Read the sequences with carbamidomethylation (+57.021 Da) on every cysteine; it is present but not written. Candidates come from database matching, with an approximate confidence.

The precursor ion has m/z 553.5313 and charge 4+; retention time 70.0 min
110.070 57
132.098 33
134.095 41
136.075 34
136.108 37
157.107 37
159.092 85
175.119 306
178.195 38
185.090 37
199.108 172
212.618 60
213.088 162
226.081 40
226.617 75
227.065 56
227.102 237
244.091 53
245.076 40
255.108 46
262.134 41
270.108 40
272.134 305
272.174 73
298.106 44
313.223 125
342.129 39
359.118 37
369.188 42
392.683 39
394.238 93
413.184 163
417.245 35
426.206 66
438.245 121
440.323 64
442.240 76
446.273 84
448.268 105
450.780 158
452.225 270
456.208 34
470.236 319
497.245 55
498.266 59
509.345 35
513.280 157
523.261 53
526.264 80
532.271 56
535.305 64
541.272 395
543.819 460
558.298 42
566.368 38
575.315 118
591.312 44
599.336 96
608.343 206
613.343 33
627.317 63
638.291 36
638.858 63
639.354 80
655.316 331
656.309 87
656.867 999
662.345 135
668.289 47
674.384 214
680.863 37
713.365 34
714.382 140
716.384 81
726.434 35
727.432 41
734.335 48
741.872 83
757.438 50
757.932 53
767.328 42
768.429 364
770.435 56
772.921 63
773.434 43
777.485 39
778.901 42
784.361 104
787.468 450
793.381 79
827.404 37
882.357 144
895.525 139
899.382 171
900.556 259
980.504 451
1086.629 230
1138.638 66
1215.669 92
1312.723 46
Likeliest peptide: RDPTANEDPEWILVEK[Dimethyl]DR, high
Modifications: dimethylation on K16 | Elemental formula: C96H151N27O33 | Calculated monoisotopic mass: 2210.0968 Da | Matched intensity: 72% | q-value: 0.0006 | Protein match: Reticulocalbin-2 (Rcn2, Q8BP92) | Taxon: Mus musculus | Precursor neutral mass: 2210.096 Da
Fragment assignments: y10^2 656.867 | y8^2 543.819 | y6 787.468 | b5 541.272 | b6 655.316 | b4 470.236 | y1 175.119 | b2 272.134 | b4-H2O 452.225 | y7 900.556 | int(PE) 227.102 | y8 1086.629 | y5 674.384 | y9^2 608.343 | int(PT) 199.108 | b8 899.382 | int(PEW) 413.184 | int(DP) 213.088 | y7^2 450.780 | a5 513.280 | b8-NH3 882.357 | y11^2 714.382 | y10^3 438.245 | y4 575.315 | b7 784.361 | y9-H2O^2 599.336 | y6^2 394.238 | y9 1215.669 | immonium W 159.092 | y3 446.273 | int(PEWIL) 639.354 | int(PEWI) 526.264 | a4 442.240 | b4-H2O^2 226.617 | y8-NH3^2 535.305 | a6 627.317 | y6-NH3 770.435 | int(ED-H2O) 227.065 | int(NE) 244.091 | b5-H2O 523.261 | y10 1312.723 | b2-NH3 255.108 | y12^2 778.901 | b7-NH3 767.328 | b3 369.188 | b5-H2O^2 262.134 | int(NE-H2O) 226.081 | int(ED) 245.076 | int(EDP) 342.129 | b7^2 392.683 | y13-NH3^2 827.404 | int(DP-CO) 185.090 | y1-H2O 157.107 | int(NED) 359.118 | b6-NH3 638.291

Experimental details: Sample from Mus musculus. Conditions of this sample: strain: C57BL/6; material: primary cortical neurons (embryonic, 7 days in vitro); medium: neurobasal medium with B27; extract: N-terminal peptide enrichment (TAILS); fraction: fraction 2. Enzyme: trypsin. Instrument: LTQ Orbitrap; fragmentation: HCD.